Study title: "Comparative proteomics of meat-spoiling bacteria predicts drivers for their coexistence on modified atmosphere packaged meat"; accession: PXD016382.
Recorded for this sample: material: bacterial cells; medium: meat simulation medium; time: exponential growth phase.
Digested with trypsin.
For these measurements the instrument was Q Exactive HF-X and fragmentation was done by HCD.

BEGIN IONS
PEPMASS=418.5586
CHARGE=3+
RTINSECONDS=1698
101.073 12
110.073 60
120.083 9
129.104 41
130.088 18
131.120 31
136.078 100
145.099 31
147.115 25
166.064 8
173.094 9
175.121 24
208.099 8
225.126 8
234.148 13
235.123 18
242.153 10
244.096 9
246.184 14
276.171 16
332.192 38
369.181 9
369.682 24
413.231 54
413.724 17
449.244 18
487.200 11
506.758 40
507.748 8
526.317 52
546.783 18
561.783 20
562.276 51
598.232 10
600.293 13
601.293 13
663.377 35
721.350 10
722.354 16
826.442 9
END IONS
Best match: LQDAYHIHTR
Estimated confidence: very strong, 99%
Runners-up: -
Chemical formula: C55H84N18O16
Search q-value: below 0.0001
Interpreted peaks: 175.121 is y1 +R; 276.171 is y2 +T; 413.231 is y3 +H; 526.317 is y4 +I; 663.377 is y5 +H; 332.192 is y5^2; 826.442 is y6 +Y; 413.724 is y6^2; 449.244 is y7^2 +A; 506.758 is y8^2 +D; 242.153 is b2 +LQ; 561.783 is y9-H2O^2; 562.276 is y9-NH3^2; 225.126 is b2-NH3; 244.096 is int(QD); 487.200 is int(DAYH); 101.073 is immonium Q; 110.073 is immonium H; 136.078 is immonium Y